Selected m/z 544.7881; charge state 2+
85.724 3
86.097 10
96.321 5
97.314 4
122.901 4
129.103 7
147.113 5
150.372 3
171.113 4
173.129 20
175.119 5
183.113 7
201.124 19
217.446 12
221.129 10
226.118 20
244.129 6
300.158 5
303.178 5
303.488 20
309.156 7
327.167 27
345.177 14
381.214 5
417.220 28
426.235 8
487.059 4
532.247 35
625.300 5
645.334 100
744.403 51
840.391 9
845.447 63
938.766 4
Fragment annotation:
- y1 +R, 175.119
- y2 +Q, 303.178
- y3 +N, 417.220
- y4 +D, 532.247
- y5 +L, 645.334
- y6 +V, 744.403
- y7 +T, 845.447
- b3 +GSV, 244.129
- b4 +T, 345.177
- b3-H2O, 226.118
- b4-H2O, 327.167
- b5-H2O, 426.235
- int VT-CO, 173.129
- int VT-H2O, 183.113
- int VT, 201.124
- Imm-L/I, 86.097
Best hit: GSVTVLDNQR (prob. 99%)
Formula: C44H77N15O17 | Monoisotopic mass: 1087.5622 Da | Precursor error: -0.5 ppm | Intensity explained: 78% | Backbone bonds with an ion: 7 of 9 | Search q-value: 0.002 | Protein: Tat-binding protein-1 (Rpt5, Q9XZC3) | Position in protein: 101-110 | Observed mass: 1087.562 Da | Specificity: one end was not made by the enzyme

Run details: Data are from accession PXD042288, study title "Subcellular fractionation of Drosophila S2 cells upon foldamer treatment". Sample species: Drosophila melanogaster. Sample details: material: cultured cells; medium: Schneider's Drosophila medium; time: 48 h. Protease: trypsin. For these measurements the instrument was Q Exactive HF and fragmentation was done by HCD.